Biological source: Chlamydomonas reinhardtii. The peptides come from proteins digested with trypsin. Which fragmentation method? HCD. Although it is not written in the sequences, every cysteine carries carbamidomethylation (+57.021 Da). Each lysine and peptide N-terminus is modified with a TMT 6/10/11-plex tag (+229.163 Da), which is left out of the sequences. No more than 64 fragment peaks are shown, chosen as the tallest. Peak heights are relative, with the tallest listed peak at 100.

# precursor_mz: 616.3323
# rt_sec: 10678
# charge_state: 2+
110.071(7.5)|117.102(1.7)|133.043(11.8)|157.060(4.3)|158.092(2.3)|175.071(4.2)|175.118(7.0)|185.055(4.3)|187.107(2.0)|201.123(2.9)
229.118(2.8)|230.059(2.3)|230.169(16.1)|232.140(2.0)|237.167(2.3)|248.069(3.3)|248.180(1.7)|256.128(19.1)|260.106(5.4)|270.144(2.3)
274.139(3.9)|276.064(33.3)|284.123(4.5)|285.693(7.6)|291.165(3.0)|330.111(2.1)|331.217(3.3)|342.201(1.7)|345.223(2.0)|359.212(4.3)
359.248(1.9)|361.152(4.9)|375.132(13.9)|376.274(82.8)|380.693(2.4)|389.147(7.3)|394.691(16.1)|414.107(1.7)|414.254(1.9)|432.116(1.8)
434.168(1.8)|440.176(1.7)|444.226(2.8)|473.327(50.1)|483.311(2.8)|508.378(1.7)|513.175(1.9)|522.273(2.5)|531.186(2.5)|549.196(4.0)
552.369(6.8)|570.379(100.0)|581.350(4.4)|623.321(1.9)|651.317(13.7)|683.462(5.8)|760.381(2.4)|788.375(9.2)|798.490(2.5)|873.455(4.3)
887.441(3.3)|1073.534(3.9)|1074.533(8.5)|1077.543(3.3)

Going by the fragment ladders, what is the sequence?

The precursor appears at m/z 616.3323 with charge 2+; its neutral mass is 1230.650 Da.

With water plus a proton (19.018) as the starting point, the y ladder from the C-terminus reads:
y1 175.118: +156.100 = R
y2 232.140: +57.022 = G
y3 345.223: +113.083 = L/I
y5 581.350: +236.127 = a gap consistent with H + V
y7 873.455: +292.105 = a gap consistent with E + Y
From the end of the y ladder to the whole peptide (MH+): 358.20 = E with the terminal +229.16

b ladder from the N-terminus, baseline proton = 1.007:
b1 359.212: +358.205 = E with the terminal +229.16
b2 522.273: +163.061 = Y
b3 651.317: +129.044 = E
b4 788.375: +137.058 = H
b5 887.441: +99.066 = V
Whole peptide (MH+, less water) minus the last b ion: 326.21 = a gap that this step does not resolve

Match: EYEHVLGR, calculated mass 1230.656 Da. The masses do not tell L from I, so that choice is not read from the ladders.

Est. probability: 90%
Fragment ions:
110.071 → H immonium
158.092 → y1-NH3
175.118 → y1
230.169 → intact tag
232.140 → y2
331.217 → a1
345.223 → y3
359.212 → b1
394.691 → b4++
444.226 → b5++
522.273 → b2
581.350 → y5
623.321 → a3
651.317 → b3
760.381 → a4
788.375 → b4
873.455 → y7
887.441 → b5